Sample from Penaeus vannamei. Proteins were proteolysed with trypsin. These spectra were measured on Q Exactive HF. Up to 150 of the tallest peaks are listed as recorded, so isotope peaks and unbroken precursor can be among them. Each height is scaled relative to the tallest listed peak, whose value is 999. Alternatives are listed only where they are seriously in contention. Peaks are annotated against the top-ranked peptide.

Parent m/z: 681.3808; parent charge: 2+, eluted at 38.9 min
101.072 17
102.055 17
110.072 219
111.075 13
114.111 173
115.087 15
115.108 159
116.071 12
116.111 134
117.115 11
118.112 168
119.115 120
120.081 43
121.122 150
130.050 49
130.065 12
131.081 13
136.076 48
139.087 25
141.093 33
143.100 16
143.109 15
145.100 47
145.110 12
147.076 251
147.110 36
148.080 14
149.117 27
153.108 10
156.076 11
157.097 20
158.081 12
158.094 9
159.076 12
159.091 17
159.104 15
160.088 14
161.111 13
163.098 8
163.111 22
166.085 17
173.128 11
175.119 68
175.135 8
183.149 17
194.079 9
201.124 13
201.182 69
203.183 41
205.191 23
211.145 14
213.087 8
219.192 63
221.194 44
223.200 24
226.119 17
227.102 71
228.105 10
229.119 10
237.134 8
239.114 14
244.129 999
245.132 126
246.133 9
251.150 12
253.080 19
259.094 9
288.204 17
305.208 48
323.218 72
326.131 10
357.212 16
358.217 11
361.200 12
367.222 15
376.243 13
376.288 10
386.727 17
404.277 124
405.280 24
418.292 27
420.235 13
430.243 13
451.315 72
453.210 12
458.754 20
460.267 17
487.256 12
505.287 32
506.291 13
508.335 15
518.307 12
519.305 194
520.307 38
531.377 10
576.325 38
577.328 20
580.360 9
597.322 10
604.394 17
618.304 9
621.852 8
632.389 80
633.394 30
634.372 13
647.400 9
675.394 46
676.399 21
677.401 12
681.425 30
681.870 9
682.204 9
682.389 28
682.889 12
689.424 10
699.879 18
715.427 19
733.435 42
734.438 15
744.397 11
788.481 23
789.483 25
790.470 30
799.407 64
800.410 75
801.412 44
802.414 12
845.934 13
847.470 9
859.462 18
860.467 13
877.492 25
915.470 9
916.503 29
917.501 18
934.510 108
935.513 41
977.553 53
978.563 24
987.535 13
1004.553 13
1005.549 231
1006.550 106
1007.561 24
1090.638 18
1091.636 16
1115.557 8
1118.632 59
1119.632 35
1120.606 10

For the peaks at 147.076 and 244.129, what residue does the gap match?
Observed difference: 97.053. Matching residue: proline (P). Residue mass: 97.053.

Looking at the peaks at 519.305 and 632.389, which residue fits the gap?
The distance between the peaks is 113.084, which fits the residue mass of leucine or isoleucine (L/I), 113.084.

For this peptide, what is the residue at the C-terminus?
It is glutamine (Q).

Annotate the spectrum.
101.072: Imm-Q | 114.111: reporter ion | 115.108: reporter ion | 116.111: reporter ion | 117.115: reporter ion | 118.112: reporter ion | 119.115: reporter ion | 121.122: reporter ion | 130.050: y1-NH3 | 131.081: internal-TG-CO | 147.076: y1 | 148.080: y1+i | 159.076: internal-TG | 183.149: internal-LP-CO | 201.124: internal-DI-CO | 211.145: internal-LP | 226.119: y2-H2O | 227.102: y2-NH3 | 228.105: y2-NH3+i | 229.119: internal-DI | 244.129: y2 | 245.132: y2+i | 246.133: y2+2i | 357.212: y3 | 376.288: a1 | 404.277: b1 | 405.280: b1+i | 519.305: b2 | 520.307: b2+i | 604.394: a3 | 632.389: b3 | 633.394: b3+i | 715.427: b4-H2O | 733.435: b4 | 734.438: b4+i | 877.492: b6 | 916.503: b7-H2O | 917.501: b7-H2O+i | 934.510: b7 | 935.513: b7+i | 977.553: a8 | 978.563: a8+i | 987.535: b8-H2O | 1005.549: b8 | 1006.550: b8+i | 1007.561: b8+2i | 1090.638: a9 | 1091.636: a9+i | 1118.632: b9 | 1119.632: b9+i

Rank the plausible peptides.
[+304.2054]-VDITGSGALPQ
Match probability: 99%
Not ruled out: none